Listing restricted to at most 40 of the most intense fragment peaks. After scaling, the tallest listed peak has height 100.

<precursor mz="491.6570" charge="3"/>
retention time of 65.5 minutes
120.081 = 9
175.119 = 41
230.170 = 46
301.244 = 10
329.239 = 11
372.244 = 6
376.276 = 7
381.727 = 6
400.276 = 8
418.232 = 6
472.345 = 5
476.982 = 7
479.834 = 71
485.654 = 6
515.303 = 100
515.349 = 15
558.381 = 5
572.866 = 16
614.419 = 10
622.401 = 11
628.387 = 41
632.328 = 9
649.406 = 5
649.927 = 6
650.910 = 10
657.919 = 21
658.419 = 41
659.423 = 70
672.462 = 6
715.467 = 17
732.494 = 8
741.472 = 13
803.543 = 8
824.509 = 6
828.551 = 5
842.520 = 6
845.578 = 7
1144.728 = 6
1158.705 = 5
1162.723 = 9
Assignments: 376.28 [y1 +K[+229.1629]], 732.49 [y4 +TVR], 845.58 [y5 +I], 479.83 [y6(2+) +L], 515.30 [b3 +[+229.1629]-GEV], 628.39 [b4 +L], 741.47 [b5 +I], 842.52 [b6 +T], 515.35 [y2-NH3], 614.42 [y3-NH3], 715.47 [y4-NH3], 828.55 [y5-NH3], 824.51 [b6-H2O], 485.65 [prec-H2O(3+)], 230.17 [intact tag]
Assignment: [+229.1629]-GEVLITVRK[+229.1629] (50%); else [+229.1629]-GEVLTIVRK[+229.1629] (25%)
The order of two neighbouring residues is in doubt.

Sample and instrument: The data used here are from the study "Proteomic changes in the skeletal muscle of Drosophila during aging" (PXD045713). Species: Drosophila melanogaster. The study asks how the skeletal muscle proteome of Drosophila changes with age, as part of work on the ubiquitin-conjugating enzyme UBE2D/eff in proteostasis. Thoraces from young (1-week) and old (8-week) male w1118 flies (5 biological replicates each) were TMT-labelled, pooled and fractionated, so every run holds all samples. Recorded for this sample: run type: fraction series; strain: w1118; material: thorax (skeletal muscle), male; mixed conditions: age 1 week and 8 weeks; fraction: 11. The proteins had been digested by trypsin. Spectra from Orbitrap Fusion, fragmentation method HCD.